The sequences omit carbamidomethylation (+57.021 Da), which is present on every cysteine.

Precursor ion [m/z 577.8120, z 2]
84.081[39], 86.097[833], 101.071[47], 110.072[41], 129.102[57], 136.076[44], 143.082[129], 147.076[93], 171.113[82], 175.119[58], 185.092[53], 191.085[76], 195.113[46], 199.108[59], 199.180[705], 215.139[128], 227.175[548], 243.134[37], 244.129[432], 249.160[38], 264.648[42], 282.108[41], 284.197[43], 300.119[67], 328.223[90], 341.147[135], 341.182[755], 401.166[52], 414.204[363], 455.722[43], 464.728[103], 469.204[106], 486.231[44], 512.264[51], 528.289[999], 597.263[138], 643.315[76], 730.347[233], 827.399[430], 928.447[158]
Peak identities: y1 at 175.119; y4 at 528.289; y5 at 643.315; y6 at 730.347; y7 at 827.399; y7^2+ at 414.204; y8 at 928.447; y8^2+ at 464.728; b2 at 227.175; b3 at 328.223; y8-H2O^2+ at 455.722; y9-H2O^2+ at 512.264; a2 at 199.180; TP-CO internal at 171.113; PS internal at 185.092; TP internal at 199.108; IT internal at 215.139; PSD-H2O internal at 282.108; PSD internal at 300.119; DPQ internal at 341.147; TPSD internal at 401.166; DPQQ internal at 469.204; immonium L/I at 86.097; immonium Q at 101.071
Candidate peptides:
1. IITPSDPQQR - near certain
PTMs: none; Chemical formula: C49H83N15O17; Calculated monoisotopic mass: 1153.6091 Da; Explained intensity: 73%; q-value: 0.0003; Precursor neutral mass: 1153.609 Da; Residues the ladder does not order: P7-Q9

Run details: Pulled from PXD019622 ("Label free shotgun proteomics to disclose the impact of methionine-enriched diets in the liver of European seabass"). Source organism: Dicentrarchus labrax. Conditions of this sample: material: liver; time: 85 days of feeding. The protein sample was treated with trypsin for digestion. What were the spectra measured on? Q Exactive.